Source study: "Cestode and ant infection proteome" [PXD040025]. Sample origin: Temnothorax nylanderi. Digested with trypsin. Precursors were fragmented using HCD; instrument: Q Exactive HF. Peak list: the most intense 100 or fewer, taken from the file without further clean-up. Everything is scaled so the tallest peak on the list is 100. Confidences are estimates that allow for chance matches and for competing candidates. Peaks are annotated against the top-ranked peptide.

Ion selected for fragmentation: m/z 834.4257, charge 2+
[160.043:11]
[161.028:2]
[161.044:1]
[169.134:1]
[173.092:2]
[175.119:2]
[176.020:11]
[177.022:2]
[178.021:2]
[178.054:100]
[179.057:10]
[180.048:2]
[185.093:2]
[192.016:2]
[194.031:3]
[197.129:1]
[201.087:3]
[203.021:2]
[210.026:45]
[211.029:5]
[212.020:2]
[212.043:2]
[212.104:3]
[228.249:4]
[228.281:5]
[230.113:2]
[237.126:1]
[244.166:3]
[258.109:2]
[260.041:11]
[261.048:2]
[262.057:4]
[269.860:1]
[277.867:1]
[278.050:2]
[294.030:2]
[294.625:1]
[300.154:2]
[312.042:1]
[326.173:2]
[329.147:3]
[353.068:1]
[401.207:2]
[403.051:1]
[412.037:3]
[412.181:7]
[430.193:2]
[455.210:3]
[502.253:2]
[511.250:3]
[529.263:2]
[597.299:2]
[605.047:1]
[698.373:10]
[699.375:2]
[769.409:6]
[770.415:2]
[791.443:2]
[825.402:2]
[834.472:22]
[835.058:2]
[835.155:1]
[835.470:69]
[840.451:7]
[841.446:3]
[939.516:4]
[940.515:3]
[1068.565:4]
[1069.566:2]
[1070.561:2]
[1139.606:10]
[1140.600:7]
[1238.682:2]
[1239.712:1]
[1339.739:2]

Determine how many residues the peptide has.
It contains 16 residues.

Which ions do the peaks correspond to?
y(2) 244.166; y(4) 502.253; y(6) 698.373; y(7) 769.409; y(8) 840.451; y(9) 939.516; y(10) 1068.565; y(11) 1139.606; y(12) 1238.682; b(2) 201.087; b(3) 329.147; b(4) 430.193; b(5) 529.263; b(4)-18 412.181; b(5)-18 511.250; a(2) 173.092; internal-VAE 300.154; internal-PVE 326.173; internal-TVAE 401.207; y(6) M+1 699.375; y(7) M+1 770.415; y(8) M+1 841.446; y(9) M+1 940.515; y(10) M+1 1069.566; y(10) M+2 1070.561; y(11) M+1 1140.600

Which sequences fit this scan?
AEQTVAEVAAPVEEPK
Confidence: very strong, 99%